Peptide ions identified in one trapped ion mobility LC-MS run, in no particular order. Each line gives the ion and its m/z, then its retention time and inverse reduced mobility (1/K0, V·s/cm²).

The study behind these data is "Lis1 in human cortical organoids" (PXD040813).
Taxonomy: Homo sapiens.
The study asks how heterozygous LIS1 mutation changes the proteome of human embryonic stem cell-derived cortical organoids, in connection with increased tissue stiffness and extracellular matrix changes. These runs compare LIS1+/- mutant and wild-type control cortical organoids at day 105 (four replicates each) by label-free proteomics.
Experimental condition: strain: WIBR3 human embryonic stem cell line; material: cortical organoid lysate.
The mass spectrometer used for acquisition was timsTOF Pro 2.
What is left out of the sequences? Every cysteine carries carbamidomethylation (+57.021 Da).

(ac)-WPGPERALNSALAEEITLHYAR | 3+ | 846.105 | 63.8 min | 1.024
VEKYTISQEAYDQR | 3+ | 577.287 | 24.2 min | 0.795
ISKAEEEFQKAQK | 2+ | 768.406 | 10.9 min | 1.015
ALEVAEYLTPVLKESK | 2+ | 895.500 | 63.5 min | 1.120
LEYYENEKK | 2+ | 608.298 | 9.5 min | 0.893
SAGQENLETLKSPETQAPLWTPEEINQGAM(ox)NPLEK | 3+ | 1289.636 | 64.8 min | 1.128
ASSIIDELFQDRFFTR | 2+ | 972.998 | 83.7 min | 1.126
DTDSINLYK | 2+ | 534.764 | 32.6 min | 0.825
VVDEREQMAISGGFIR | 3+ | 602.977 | 46.8 min | 0.868
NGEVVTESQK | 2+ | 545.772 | 6.5 min | 0.822
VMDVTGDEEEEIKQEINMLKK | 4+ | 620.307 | 62.9 min | 0.842
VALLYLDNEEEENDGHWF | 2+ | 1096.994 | 78.1 min | 1.156
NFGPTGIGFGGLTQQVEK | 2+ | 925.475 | 62.0 min | 1.094
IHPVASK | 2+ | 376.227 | 2.3 min | 0.751
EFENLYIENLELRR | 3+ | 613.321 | 60.0 min | 0.850
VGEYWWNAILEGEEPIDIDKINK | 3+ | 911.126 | 91.5 min | 0.968
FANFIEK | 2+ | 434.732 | 33.5 min | 0.770
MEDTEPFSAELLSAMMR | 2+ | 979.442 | 85.9 min | 1.109
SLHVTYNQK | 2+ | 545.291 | 9.8 min | 0.835
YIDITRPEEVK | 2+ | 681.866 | 32.9 min | 0.982
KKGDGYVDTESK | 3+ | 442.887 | 3.5 min | 0.702
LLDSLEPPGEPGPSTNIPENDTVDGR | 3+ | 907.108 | 59.0 min | 0.938
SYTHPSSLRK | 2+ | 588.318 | 4.1 min | 0.880
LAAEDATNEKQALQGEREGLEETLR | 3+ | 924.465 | 45.5 min | 1.084
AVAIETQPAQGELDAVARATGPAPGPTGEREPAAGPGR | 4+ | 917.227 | 52.1 min | 1.013
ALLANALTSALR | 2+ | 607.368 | 61.6 min | 0.900
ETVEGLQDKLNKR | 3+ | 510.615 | 21.7 min | 0.782
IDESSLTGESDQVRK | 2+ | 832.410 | 26.1 min | 1.058
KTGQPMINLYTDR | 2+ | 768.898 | 34.4 min | 0.994
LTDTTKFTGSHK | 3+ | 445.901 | 8.2 min | 0.713
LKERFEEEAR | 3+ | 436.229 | 10.7 min | 0.732
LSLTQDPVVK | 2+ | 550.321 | 39.2 min | 0.856
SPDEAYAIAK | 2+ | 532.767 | 21.8 min | 0.841
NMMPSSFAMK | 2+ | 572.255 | 43.0 min | 0.844
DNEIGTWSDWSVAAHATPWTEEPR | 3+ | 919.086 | 72.4 min | 0.938
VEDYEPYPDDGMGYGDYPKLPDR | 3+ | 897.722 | 56.0 min | 0.931
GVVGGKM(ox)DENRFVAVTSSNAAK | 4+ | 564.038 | 27.9 min | 0.825
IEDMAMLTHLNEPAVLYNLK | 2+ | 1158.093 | 73.5 min | 1.234
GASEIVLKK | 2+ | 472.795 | 11.4 min | 0.811
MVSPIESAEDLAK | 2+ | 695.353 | 54.3 min | 0.971
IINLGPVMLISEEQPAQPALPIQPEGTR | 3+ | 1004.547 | 88.6 min | 1.034
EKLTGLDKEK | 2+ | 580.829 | 7.3 min | 0.870
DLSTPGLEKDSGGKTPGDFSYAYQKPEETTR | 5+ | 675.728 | 43.7 min | 0.920
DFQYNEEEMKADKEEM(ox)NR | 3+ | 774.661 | 25.4 min | 0.944